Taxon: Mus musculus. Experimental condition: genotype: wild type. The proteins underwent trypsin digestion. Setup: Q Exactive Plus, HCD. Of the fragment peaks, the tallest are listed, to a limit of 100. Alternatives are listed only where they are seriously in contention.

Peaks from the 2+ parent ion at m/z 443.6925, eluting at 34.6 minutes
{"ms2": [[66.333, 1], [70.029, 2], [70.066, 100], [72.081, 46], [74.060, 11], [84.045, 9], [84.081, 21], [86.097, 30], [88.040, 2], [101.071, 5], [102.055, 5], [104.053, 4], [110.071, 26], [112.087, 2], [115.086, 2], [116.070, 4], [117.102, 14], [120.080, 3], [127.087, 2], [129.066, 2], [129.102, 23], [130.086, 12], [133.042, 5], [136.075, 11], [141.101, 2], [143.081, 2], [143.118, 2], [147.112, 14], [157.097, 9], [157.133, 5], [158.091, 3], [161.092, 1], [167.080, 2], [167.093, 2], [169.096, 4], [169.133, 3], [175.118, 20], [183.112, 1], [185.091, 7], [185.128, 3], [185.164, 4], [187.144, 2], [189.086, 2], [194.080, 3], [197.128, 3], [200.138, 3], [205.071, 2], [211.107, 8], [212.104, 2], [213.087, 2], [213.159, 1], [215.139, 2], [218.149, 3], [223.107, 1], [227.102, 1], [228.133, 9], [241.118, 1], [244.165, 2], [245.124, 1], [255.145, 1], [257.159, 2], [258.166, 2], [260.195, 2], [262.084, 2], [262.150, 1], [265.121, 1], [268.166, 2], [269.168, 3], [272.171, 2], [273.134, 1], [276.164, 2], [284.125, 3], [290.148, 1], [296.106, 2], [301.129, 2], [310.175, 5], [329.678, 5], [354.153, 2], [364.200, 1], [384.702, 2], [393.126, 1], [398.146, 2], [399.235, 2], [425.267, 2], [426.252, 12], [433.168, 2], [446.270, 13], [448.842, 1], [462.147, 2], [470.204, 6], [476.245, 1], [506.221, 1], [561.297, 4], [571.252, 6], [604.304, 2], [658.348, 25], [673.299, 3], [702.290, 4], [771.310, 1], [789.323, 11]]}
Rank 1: PSMTC[+57.0215]YK
Reliability: 95%
Mods: carbamidomethylation on C5
Mass error: -2.3 ppm
Share of listed intensity explained: 41%
Cleavages seen: 6 of 6
Source protein: Methylmalonate-semialdehyde/malonate-semialdehyde dehydrogenase [acylating], mitochondrial (Aldh6a1, Q9EQ20)
Protein positions: 409-415
Taxon: Mus musculus
What each peak is: 70.066 imm. P, 129.102 y1-H2O, 84.081 imm. K-NH3, 147.112 y1, 130.086 y1-NH3, 136.075 imm. Y, 74.060 imm. T, 789.323 y6, 157.097 a2, 185.091 b2, 571.252 y4, 470.204 y3, 310.175 y2, 133.042 imm. C(cam), 702.290 y5, 104.053 imm. M, 167.080 b2-H2O, 393.126 int(MTC[+57.0215]), 771.310 y6-H2O